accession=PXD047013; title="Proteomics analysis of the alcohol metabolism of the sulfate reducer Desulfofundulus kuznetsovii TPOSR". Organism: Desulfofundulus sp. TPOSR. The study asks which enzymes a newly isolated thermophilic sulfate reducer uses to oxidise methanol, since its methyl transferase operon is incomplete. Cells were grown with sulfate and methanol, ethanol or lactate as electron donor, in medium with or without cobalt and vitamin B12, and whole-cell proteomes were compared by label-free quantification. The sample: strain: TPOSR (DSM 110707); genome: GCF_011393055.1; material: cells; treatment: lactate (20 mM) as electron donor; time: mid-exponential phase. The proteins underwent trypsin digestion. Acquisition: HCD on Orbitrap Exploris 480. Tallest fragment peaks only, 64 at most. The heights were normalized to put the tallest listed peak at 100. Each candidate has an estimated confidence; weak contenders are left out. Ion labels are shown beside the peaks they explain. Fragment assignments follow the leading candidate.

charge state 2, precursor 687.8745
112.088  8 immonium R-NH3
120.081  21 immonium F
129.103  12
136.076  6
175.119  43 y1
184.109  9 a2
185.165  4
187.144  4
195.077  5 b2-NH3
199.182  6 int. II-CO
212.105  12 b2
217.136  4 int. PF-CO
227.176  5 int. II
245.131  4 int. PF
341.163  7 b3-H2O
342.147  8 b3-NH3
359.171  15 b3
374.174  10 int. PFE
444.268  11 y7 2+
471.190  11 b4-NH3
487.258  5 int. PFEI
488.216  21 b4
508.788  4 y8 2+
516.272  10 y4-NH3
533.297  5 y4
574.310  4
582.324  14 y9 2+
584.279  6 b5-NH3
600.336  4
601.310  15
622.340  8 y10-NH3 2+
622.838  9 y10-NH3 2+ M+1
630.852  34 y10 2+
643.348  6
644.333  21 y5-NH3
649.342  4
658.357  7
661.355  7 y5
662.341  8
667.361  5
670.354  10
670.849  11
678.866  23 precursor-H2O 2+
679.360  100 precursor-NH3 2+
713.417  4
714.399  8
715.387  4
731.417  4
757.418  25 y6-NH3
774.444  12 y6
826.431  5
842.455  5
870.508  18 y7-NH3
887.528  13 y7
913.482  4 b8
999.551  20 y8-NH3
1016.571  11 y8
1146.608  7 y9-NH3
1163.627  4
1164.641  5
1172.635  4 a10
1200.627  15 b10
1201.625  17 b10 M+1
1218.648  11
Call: NPFEIIQAMRR 0.99
Monoisotopic mass: 1373.7238 Da
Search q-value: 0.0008
Precursor neutral mass: 1373.734 Da